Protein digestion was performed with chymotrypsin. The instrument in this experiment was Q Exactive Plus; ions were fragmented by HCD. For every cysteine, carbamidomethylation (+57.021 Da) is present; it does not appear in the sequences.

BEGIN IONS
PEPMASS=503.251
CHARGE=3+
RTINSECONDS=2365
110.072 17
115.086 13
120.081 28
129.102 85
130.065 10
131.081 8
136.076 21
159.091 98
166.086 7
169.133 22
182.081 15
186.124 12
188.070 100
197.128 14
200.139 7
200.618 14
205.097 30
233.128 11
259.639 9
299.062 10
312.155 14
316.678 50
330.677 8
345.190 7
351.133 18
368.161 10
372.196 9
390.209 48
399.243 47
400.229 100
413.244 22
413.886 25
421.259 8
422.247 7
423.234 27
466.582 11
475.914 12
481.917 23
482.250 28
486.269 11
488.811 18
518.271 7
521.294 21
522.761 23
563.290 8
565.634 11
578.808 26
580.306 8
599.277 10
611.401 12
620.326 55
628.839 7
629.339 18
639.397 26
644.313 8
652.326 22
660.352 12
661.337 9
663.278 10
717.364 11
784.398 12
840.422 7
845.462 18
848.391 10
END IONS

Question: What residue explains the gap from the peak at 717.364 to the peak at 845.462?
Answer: Gap of 128.098 observed, consistent with residue mass 128.095 for lysine (K).

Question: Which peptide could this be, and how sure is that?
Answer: RKDPYGKPVDM[Oxidation]W 0.99

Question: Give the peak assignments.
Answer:
y1 205.097
y5 663.278
y7 848.391
b3 400.229
b3^2 200.618
b5 660.352
b5^2 330.677
b6 717.364
b7 845.462
b7^2 423.234
b9^2 521.294
b10^2 578.808
b11^2 652.326
y5-64 599.277
y7-64 784.398
precursor-64^3 481.917
internal PVD 312.155
imm. Y 136.076
imm. W 159.091
precursor-64^3 13C 482.250